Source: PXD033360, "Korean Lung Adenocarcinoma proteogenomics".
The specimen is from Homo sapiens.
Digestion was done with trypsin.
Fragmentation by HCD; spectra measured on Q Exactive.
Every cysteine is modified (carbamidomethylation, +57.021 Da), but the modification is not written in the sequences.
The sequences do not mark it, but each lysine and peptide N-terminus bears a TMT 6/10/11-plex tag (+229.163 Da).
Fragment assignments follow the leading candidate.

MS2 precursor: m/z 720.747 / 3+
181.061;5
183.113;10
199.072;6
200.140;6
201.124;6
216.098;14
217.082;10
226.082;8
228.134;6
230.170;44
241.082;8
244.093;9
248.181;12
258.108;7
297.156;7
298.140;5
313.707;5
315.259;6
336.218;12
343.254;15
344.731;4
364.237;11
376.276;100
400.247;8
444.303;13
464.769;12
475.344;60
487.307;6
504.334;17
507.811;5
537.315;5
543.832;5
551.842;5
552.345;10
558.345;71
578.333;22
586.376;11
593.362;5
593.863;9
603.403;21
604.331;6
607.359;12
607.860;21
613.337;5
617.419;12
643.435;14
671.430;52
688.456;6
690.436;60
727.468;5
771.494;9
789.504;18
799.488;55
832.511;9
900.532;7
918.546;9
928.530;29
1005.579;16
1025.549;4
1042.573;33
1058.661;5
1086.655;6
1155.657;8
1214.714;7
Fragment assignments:
376.276,y1
558.345,b3
475.344,y2
690.436,y4
799.488,b5
671.430,b4
230.170,intact tag
1042.573,b7
928.530,b6
603.403,y3
789.504,y5
1005.579,y7
343.254,b1
643.435,a4
216.098,internal TN
444.303,b2
586.376,y3-NH3
217.082,internal SE
183.113,internal LS-H2O
244.093,internal EN
918.546,y6
771.494,y5-H2O
1155.657,b8
226.082,internal EN-H2O
900.532,y6-H2O
258.108,internal QE
228.134,internal NL
315.259,a1
201.124,internal LS
200.140,internal NL-CO
199.072,internal SE-H2O
1025.549,b7-NH3
Likeliest peptide: LTNLQENLSEVSQVK (prob. 0.99)
Calculated mass: 2159.2203 Da | Bond coverage: 14 of 14 | Protein: CAP-Gly domain-containing linker protein 1 (CLIP1, P30622) | Location: 832-846 | Organism: Homo sapiens | Stretches of unproven order: none